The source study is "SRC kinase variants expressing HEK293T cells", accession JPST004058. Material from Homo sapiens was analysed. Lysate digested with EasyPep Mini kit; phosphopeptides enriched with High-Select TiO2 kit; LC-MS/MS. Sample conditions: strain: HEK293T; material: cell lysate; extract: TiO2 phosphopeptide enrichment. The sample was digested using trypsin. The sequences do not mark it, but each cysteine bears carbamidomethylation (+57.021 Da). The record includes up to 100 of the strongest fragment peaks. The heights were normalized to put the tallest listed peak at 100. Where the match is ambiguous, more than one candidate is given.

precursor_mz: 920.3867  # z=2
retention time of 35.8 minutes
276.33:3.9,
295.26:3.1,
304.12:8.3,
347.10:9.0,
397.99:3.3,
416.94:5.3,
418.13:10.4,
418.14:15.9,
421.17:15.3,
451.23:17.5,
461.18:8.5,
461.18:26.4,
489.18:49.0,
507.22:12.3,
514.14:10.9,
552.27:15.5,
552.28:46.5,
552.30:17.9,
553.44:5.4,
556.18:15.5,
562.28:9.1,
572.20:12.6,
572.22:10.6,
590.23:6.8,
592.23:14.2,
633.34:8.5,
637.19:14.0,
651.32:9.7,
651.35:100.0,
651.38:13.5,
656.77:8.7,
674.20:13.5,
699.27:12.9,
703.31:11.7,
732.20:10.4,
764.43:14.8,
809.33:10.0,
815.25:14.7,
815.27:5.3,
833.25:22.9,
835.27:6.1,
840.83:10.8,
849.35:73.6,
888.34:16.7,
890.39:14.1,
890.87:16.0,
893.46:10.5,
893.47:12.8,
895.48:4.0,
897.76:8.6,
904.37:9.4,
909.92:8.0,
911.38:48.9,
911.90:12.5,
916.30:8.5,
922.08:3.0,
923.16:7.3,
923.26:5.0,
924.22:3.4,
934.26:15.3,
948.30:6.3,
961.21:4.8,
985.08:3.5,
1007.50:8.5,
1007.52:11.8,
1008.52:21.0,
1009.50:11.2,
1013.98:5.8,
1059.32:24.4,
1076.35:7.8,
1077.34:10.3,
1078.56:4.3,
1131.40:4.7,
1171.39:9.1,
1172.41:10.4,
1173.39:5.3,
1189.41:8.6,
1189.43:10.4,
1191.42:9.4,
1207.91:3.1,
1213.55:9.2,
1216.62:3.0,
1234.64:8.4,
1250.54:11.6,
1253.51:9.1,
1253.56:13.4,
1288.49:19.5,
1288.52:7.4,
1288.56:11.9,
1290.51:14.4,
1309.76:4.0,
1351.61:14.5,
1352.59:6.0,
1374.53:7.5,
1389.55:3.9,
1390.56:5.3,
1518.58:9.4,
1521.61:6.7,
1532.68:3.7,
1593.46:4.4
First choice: AACDATY(+79.97)NEIVTFER [almost certain, 99%]
Modifications: phosphorylation on Y7 | Elemental formula: C75H115N20O30PS | Calculated mass: 1838.7546 Da | Intensity explained: 50% | Protein match: RNA-binding protein FXR1 (FXR1, P51114) | Taxon: Homo sapiens | Precursor neutral mass: 1838.759 Da
Interpreted peaks: y3 = 451.23 | y4 = 552.28 | y5 = 651.35 | y6 = 764.43 | y7 = 893.47 | y8 = 1007.52 | y9 = 1250.54 | y10 = 1351.61 | y13++ = 849.35 | b4 = 418.14 | b5 = 489.18 | b6 = 590.23 | b7 = 833.25 | b9 = 1076.35 | b10 = 1189.43 | b11 = 1288.49 | b12 = 1389.55 | y5-H2O = 633.34 | y11-NH3++ = 703.31 | y13-NH3++ = 840.83 | b6-H2O = 572.22 | b7-H2O = 815.25 | b9-NH3 = 1059.32 | b10-H2O = 1171.39 | b10-NH3 = 1172.41 | b13-H2O = 1518.58 | a5 = 461.18 | parent-H2O++ = 911.38 | b9 iso1 = 1077.34 | b12 iso1 = 1390.56